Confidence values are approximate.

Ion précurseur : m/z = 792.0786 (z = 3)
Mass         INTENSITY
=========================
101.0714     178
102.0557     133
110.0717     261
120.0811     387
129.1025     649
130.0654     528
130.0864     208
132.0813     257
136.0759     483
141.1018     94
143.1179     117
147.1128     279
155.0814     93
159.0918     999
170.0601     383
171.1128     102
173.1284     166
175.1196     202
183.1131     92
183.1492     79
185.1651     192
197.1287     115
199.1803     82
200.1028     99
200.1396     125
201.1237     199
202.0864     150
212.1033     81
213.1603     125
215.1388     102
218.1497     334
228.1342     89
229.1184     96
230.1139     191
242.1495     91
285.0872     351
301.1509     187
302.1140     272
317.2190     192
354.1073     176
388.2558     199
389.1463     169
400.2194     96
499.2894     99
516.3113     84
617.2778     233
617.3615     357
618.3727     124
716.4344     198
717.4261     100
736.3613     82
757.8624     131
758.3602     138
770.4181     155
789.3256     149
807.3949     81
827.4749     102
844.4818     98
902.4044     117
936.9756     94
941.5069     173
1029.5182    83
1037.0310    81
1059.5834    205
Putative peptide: WDSLVQRLEDSSNQVTQAVAK
ID confidence: high
Not ruled out: none found
Calculated mass: 2373.1925 Da
Precursor error: +9.1 ppm
Explained intensity: 43%
Taxon: Homo sapiens
Neutral mass: 2373.214 Da
Residues the ladder does not order: W1-D2, L4-N13
Ion assignments: immonium W = 159.0918, y1-H2O = 129.1025, y6 = 617.3615, y2 = 218.1497, y1 = 147.1128, b2 = 302.1140, y1-NH3 = 130.0864, y2-NH3 = 201.1237, y4 = 388.2558, y7 = 716.4344, y3 = 317.2190, internal-TQA = 301.1509, immonium Q = 101.0714, y9-NH3 = 941.5069, b3 = 389.1463, immonium E = 102.0557, y2-H2O = 200.1396, y5-NH3 = 499.2894, y8 = 844.4818, internal-VTQA = 400.2194, internal-AVA = 242.1495, y5 = 516.3113

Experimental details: Species sampled: Homo sapiens. Cultured ZR-75-1 cells fractionated into cytoplasmic fraction, proteins digested with trypsin, label-free LC-MS/MS on a Q Exactive; duplicate injections per sample. Sample details: strain: ZR-75-1; material: cultured breast cancer cells; health: breast carcinoma cell line; method: label-free LC-MS/MS, Q Exactive. The proteins had been digested by trypsin. The technique used to fragment the peptides was HCD.